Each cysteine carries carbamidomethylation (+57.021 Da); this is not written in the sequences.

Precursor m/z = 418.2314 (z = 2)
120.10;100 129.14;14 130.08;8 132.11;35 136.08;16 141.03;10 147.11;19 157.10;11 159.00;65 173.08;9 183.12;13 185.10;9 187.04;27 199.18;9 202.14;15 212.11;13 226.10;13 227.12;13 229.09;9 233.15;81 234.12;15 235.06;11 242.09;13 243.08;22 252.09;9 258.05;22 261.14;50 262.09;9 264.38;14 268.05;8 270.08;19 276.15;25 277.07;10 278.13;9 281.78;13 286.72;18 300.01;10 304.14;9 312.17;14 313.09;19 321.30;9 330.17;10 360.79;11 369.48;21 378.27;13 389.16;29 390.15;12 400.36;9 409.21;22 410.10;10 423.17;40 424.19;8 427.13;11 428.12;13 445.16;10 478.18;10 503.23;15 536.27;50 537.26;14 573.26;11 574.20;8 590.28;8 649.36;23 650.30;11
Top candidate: DAILFEK
Probability correct: 99%
Elemental formula: C39H62N8O12
Theoretical neutral mass: 834.4487 Da
Precursor mass error: -0.6 ppm
Intensity explained: 34%
Bonds covered: 5 of 6
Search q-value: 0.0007
Neutral mass: 834.448 Da
Annotated peaks: {"Imm-F": 120.10, "y1": 147.11, "a2": 159.00, "b2": 187.04, "y2": 276.15, "precursor-H2O^2": 409.21, "y3": 423.17, "y3 isotope": 424.19, "y4": 536.27, "y4 isotope": 537.26, "y5": 649.36, "y5 isotope": 650.30}

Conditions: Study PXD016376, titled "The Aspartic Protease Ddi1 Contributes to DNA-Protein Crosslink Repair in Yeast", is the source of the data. The sample was taken from Saccharomyces cerevisiae. Recorded for this sample: material: chromatin fraction. Digestion: trypsin. Instrument and fragmentation method: Orbitrap Fusion, HCD. Expect fragment mass errors of up to 0.5 m/z.